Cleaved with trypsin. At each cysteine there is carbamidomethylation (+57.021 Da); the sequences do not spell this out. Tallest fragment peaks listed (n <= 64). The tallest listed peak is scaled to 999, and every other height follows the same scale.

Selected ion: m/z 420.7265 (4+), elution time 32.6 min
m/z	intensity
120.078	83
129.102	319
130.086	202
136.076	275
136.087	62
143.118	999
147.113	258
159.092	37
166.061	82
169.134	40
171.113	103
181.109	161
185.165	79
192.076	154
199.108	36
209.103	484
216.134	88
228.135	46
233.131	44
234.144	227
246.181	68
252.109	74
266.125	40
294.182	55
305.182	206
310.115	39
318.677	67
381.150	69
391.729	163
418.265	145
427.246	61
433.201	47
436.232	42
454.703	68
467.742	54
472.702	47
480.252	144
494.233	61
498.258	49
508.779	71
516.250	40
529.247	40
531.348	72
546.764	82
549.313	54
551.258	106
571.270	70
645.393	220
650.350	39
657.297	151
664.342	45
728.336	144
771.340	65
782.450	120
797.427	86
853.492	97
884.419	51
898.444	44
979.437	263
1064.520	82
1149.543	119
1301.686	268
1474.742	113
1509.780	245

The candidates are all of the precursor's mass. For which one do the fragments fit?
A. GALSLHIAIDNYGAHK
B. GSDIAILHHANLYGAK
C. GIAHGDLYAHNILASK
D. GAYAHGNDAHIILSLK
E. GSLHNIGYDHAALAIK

The answer is C, GIAHGDLYAHNILASK. A count of matched b and y ions gives 2 for A, 1 for B, 20 for C, 1 for D and 1 for E.

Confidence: 0.99
Peaks accounted for:
- y1, 147.113
- y2, 234.144
- y3, 305.182
- y4, 418.265
- y5, 531.348
- y6, 645.393
- y7, 782.450
- y7++, 391.729
- y8, 853.492
- y8++, 427.246
- y9++, 508.779
- y12, 1301.686
- y13+++, 480.252
- y14, 1509.780
- b2, 171.113
- b5, 436.232
- b6, 551.258
- b7, 664.342
- b9, 898.444
- b11, 1149.543
- y1-H2O, 129.102
- y1-NH3, 130.086
- y2-H2O, 216.134
- a2, 143.118
- internal-AH-CO, 181.109
- internal-AH, 209.103
- internal-NI, 228.135
- internal-HN, 252.109
- internal-AHG, 266.125
- internal-HGD, 310.115
- internal-AHGD, 381.150
- immonium Y, 136.076